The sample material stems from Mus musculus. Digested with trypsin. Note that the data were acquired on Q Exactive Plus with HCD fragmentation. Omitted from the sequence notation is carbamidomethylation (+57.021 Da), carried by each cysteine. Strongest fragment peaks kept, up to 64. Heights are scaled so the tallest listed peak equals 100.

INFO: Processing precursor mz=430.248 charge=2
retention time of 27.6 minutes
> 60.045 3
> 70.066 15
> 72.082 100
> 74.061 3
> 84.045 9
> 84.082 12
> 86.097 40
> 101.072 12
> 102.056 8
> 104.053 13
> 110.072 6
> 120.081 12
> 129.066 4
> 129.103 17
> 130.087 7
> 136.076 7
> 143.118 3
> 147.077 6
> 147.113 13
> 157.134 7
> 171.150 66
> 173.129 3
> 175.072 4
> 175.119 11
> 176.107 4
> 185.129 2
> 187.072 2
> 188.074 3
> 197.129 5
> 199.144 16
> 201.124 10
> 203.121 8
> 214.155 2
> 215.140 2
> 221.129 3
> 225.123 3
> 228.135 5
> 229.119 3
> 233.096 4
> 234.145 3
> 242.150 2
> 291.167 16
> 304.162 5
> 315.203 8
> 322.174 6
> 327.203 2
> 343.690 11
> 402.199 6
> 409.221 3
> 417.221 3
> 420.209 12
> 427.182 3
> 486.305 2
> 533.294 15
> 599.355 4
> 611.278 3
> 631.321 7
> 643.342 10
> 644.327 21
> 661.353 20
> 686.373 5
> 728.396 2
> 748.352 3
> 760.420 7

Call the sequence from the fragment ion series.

Taking the precursor at m/z 430.248 with its charge of 2+, we get a neutral mass of 858.481 Da.

y series | from C-terminus | start H2O + H+ (19.018):
y1 147.113: +128.095 = K
y2 234.145: +87.032 = S
y3 291.167: +57.022 = G
y4 420.209: +129.042 = E
y5 533.294: +113.085 = L/I
y6 661.353: +128.059 = Q
y7 760.420: +99.067 = V
Delta mass, final y ion to intact peptide (MH+): 99.07 = V

b ladder from the N-terminus, baseline proton = 1.007:
b2 199.144: +198.137 = perhaps V + V
b3 327.203: +128.059 = Q

The match is VVQLEGSK (calculated mass 858.481 Da). Caveat: nothing in these steps tells L from I.

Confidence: 0.99
Peak assignments:
147.11 y1
234.15 y2
291.17 y3
420.21 y4
533.29 y5
661.35 y6
760.42 y7
199.14 b2
327.20 b3
129.10 y1-H2O
130.09 y1-NH3
402.20 y4-H2O
643.34 y6-H2O
644.33 y6-NH3
322.17 y6-H2O 2+
171.15 a2
187.07 internal-EG
214.16 internal-QL-CO
228.14 internal-VQ
242.15 internal-QL
60.05 immonium S
72.08 immonium V
84.05 immonium E-H2O
84.08 immonium K-NH3
86.10 immonium L/I
101.07 immonium Q
102.06 immonium E